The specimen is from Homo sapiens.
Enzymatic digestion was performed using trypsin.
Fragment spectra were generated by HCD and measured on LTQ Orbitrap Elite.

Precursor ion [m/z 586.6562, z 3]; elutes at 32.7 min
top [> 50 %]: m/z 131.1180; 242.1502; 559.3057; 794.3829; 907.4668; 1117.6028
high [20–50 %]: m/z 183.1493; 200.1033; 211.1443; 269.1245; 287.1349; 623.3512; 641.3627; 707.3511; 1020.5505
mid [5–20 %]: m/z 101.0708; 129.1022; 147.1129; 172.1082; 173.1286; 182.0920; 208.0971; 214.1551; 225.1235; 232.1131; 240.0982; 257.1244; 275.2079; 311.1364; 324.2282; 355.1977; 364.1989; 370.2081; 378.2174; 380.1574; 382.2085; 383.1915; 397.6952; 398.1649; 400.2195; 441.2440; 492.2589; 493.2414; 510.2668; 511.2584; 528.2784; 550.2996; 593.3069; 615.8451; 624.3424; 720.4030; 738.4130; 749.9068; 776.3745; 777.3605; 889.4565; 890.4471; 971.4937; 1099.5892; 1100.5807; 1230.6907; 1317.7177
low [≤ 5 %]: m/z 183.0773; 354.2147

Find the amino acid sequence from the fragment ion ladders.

Taking the precursor at m/z 586.6562 with its charge of 3+, we get a neutral mass of 1756.947 Da.

y ladder as read from the C-terminus, with water plus a proton (19.018) as the base:
y1 147.1129: +128.0951 = K
y2 275.2079: +128.0950 = K
y3 378.2174: +103.0095 = C
y4 492.2589: +114.0415 = N
y5 593.3069: +101.0480 = T
y6 707.3511: +114.0442 = N
y7 794.3829: +87.0318 = S
y8 907.4668: +113.0839 = L/I
y9 1020.5505: +113.0837 = L/I
y10 1117.6028: +97.0523 = P
y11 1230.6907: +113.0879 = L/I
y12 1317.7177: +87.0270 = S
From the final y ion to the full peptide (MH+): 440.24 = an unresolved gap

b series, read from the N-terminus, starting from a proton (1.007):
b2 242.1502: +241.1429 = a gap consistent with L/I + Q
b3 370.2081: +128.0579 = Q
b4 441.2440: +71.0359 = A
b5 528.2784: +87.0344 = S
b6 641.3627: +113.0843 = L/I
b7 738.4130: +97.0503 = P

The steps fix [241.1429]QASLPLLSNTNCKK, where a mass stands for residues that they leave open. L is written for L/I.

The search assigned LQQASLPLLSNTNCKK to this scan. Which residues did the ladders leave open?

The gap of 241.1429 is LQ, calculated 241.143.
Whole peptide: calculated 1756.951 Da, measured 1756.947.

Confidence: confident, 99%
Fragment matches:
  794.3829 y7
  1117.6028 y10
  907.4668 y8
  559.3057 y10++
  242.1502 b2
  183.1493 internal LP-CO
  200.1033 internal QA
  1020.5505 y9
  707.3511 y6
  641.3627 b6
  211.1443 internal LP
  269.1245 internal QAS-H2O
  623.3512 b6-H2O
  287.1349 internal QAS
  225.1235 b2-NH3
  510.2668 b5-H2O
  528.2784 b5
  593.3069 y5
  101.0708 immonium Q
  370.2081 b3
  492.2589 y4
  172.1082 internal QA-CO
  129.1022 y1-H2O
  1317.7177 y12
  777.3605 y7-NH3
  1100.5807 y10-NH3
  257.1244 internal QQ
  749.9068 y14-H2O++
  214.1551 a2
  324.2282 internal LPL
  890.4471 y8-NH3
  275.2079 y2
  378.2174 y3
  400.2195 internal QASL
  441.2440 b4
  615.8451 y11++
  147.1129 y1
  1099.5892 y10-H2O
  720.4030 b7-H2O
  1230.6907 y11
  776.3745 y7-H2O
  738.4130 b7
  550.2996 y10-H2O++
  232.1131 internal CK
  889.4565 y8-H2O
  397.6952 y7++